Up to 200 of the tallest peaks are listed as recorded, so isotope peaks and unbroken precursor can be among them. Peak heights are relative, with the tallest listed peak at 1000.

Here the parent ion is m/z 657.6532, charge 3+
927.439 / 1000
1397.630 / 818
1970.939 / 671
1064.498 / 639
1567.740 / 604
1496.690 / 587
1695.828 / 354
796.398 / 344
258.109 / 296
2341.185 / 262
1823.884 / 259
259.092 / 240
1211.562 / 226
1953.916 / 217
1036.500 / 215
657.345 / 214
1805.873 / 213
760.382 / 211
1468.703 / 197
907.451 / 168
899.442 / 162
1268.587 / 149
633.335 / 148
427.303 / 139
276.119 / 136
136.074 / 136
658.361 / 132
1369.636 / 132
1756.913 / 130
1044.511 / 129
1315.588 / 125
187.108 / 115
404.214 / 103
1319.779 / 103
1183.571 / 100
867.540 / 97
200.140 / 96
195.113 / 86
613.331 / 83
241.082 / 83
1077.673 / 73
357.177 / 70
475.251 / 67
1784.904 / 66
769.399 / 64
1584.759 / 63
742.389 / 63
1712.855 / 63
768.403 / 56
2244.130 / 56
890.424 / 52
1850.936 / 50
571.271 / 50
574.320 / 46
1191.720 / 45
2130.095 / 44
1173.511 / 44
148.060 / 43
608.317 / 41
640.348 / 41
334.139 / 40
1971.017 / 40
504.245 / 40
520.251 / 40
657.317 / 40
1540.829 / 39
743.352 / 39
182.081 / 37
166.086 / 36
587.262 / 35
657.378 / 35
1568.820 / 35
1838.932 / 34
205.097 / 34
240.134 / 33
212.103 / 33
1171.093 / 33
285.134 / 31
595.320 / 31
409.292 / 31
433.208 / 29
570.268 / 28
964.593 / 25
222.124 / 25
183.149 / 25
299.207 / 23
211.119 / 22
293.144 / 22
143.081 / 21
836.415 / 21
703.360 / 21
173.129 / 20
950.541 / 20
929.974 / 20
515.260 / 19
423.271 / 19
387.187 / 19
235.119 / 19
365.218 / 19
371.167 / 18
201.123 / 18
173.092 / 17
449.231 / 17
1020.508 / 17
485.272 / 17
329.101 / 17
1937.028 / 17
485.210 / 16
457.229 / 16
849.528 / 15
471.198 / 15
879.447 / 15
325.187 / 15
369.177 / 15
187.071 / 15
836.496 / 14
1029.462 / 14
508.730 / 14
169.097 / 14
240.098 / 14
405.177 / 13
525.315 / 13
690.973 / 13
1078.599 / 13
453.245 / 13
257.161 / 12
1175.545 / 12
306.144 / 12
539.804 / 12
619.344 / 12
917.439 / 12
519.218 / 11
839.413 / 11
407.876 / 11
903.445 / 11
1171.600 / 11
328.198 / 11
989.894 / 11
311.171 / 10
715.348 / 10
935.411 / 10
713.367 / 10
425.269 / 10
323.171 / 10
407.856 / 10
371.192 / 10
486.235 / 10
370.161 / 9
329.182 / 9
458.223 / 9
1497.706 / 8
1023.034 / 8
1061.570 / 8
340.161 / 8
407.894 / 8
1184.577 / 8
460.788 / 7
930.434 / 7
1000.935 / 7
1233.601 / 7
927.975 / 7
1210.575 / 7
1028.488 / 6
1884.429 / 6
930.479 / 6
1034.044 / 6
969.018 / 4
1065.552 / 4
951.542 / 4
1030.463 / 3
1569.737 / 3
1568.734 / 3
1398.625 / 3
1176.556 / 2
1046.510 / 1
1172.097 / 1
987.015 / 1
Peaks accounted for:
148.06,y1 +E
276.12,y2 +Q
404.21,y3 +K
475.25,y4 +A
574.32,y5 +V
703.36,y6 +E
760.38,y7 +G
907.45,y8 +F
1044.51,y9 +H
1175.55,y10 +M
520.25,b4
633.34,b5 +I
796.40,b6 +Y
927.44,b7 +M
1064.50,b8 +H
1211.56,b9 +F
1268.59,b10 +G
1397.63,b11 +E
1496.69,b12 +V
1567.74,b13 +A
1695.83,b14 +K
1823.88,b15 +Q
258.11,y2-H2O
259.09,y2-NH3
387.19,y3-NH3
458.22,y4-NH3
743.35,y7-NH3
890.42,y8-NH3
211.12,b2-NH3
340.16,b3-NH3
839.41,b14-H2O 2+
1805.87,b15-H2O
903.45,b15-H2O 2+
768.40,a6
899.44,a7
1036.50,a8
1183.57,a9
1369.64,a11
1468.70,a12
1970.94,precursor
187.07,int GE
200.14,int AK
205.10,int FG
257.16,int KQ
285.13,int HF
299.21,int VAK
328.20,int AKQ
334.14,int FGE
357.18,int GEVA
433.21,int FGEV
471.20,int HFGE
136.07,imm Y
1176.56,y10 isotope
1184.58,a9 isotope
1398.63,b11 isotope
1497.71,b12 isotope
1568.73,b13 isotope
1569.74,b13 2nd isotope
Ranking:
#1 AREYIYMHFGEVAKQE, probability 0.99
Elemental formula: C89H131N23O26S
Theoretical neutral mass: 1969.9356 Da
Mass error: +1.1 ppm
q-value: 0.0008
Source protein: Kelch-like ECH-associated protein 1 (KEAP1, Q14145)
Position in protein: 203-218
Taxon: Homo sapiens

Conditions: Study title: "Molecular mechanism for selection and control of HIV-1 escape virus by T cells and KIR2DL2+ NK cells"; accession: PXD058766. Species in the dataset: Homo sapiens and Human immunodeficiency virus 1. Conditions of this sample: strain: CD4.221-C*12:02; material: B lymphoblastoid cells; treatment: HIV-1 NL4-3 PolV472A infection; genotype: virus Pol V472A mutant; time: 3 days post infection; extract: HLA class I peptides (W6/32 immunoprecipitation); fraction: odd fraction pool. These are peptides measured without any protease digest. Acquisition instrument: Q Exactive HF.